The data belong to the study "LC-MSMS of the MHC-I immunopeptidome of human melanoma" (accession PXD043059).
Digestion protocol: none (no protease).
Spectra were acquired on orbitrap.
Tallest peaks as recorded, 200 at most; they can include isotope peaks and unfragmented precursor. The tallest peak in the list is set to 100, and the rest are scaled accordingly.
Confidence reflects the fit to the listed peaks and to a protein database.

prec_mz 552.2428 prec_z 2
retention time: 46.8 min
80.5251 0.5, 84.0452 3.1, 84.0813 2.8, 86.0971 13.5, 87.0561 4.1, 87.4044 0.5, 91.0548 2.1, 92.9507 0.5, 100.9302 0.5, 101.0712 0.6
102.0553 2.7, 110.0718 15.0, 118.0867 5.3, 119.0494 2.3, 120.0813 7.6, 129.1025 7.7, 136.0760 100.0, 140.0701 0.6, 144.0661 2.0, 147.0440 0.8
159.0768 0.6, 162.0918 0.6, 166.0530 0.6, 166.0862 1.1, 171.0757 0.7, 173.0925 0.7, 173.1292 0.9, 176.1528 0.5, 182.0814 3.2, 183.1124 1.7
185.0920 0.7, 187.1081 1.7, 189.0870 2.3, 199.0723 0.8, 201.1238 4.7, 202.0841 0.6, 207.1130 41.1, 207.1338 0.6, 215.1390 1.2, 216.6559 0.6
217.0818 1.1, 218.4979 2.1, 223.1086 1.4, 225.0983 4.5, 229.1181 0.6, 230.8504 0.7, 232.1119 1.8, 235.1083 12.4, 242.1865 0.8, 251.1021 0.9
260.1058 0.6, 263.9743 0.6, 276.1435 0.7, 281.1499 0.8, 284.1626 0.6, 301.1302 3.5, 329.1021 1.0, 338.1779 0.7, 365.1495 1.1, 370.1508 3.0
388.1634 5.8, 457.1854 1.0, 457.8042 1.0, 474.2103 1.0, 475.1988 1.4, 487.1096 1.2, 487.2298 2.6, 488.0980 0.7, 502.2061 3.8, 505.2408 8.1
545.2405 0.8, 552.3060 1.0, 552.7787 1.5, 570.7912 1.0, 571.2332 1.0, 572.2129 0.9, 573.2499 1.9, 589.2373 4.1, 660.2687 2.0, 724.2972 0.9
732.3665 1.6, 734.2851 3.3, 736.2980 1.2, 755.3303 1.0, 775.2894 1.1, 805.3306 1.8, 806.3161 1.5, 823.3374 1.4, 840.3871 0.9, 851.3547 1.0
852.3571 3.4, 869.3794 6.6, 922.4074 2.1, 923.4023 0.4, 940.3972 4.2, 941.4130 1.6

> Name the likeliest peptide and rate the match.
YANSYHSYV
Reliability: 0.99

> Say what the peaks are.
136.0760 = immonium Y, 207.1130 = a2, 110.0718 = immonium H, 235.1083 = b2, 505.2408 = y4, 869.3794 = y7, 388.1634 = internal SYH, 118.0867 = y1, 225.0983 = internal HS, 87.0561 = immonium N, 502.2061 = internal NSYH, 301.1302 = internal YH, 852.3571 = y7-NH3, 370.1508 = internal SYH-H2O, 487.2298 = y4-H2O, 922.4074 = y8-H2O, 805.3306 = b7-H2O, 806.3161 = b7-NH3, 823.3374 = b7, 223.1086 = internal SY-CO, 736.2980 = b6, 851.3547 = y7-H2O, 755.3303 = y6, 251.1021 = internal SY, 281.1499 = y2, 202.0841 = internal NS

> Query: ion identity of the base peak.
That's immonium Y at m/z 136.0760, in other words the immonium ion of tyrosine.

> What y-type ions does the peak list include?
y1, y2, y4, y6 and y7.

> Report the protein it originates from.
Fatty acid CoA ligase Acsl3 (ACSL3, O95573), residues 613 to 621.